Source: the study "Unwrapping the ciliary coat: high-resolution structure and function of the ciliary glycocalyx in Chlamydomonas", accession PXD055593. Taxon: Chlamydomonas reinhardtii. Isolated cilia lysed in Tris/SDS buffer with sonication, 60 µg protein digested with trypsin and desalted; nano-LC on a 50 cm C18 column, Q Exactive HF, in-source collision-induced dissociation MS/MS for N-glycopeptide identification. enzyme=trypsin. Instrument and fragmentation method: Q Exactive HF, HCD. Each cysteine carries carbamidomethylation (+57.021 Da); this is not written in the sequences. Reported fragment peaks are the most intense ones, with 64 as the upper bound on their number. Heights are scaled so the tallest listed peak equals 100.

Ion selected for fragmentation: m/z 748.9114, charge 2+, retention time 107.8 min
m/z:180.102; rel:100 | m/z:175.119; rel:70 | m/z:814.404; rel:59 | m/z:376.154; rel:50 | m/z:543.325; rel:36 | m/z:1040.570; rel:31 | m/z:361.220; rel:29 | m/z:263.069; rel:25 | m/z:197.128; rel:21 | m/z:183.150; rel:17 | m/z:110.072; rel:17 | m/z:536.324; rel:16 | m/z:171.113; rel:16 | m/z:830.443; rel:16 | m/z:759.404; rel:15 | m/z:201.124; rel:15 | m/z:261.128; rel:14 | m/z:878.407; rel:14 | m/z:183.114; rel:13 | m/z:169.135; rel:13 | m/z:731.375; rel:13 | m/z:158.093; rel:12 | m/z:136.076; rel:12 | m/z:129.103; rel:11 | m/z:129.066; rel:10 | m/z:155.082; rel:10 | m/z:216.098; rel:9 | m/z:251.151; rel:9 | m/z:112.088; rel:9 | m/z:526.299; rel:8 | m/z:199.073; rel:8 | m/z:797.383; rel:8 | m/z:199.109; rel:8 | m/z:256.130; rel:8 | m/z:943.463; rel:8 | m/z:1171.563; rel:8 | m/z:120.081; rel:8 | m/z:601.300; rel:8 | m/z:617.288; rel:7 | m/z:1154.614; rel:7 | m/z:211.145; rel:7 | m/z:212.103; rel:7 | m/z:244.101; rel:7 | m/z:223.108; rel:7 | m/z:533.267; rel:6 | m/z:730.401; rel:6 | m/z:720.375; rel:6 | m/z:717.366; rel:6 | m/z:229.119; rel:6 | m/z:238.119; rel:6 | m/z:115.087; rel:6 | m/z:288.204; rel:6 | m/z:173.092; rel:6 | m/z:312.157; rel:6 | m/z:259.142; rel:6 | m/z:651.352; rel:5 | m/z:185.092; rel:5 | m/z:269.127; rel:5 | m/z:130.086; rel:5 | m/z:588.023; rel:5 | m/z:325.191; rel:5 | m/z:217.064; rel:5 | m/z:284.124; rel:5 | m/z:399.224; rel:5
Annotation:
ion	m/z
y1	175.119
y2	288.204
y5	543.325
y7	759.404
y8	830.443
y10	1040.570
y11	1154.614
b2	171.113
y1-NH3	158.093
y5-NH3	526.299
b4-H2O	325.191
internal PGT-H2O	238.119
internal PGT	256.130
internal EPG	284.124
imm. R-NH3	112.088
Assignment: IGATNPLASEPGTIR, very strong, 99%
PTMs: none; Molecular formula: C64H109N19O22; Monoisotopic mass: 1495.7995 Da; Mass error: +5.9 ppm; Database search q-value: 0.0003; Neutral mass: 1495.808 Da; Cleavage: one end was not made by the enzyme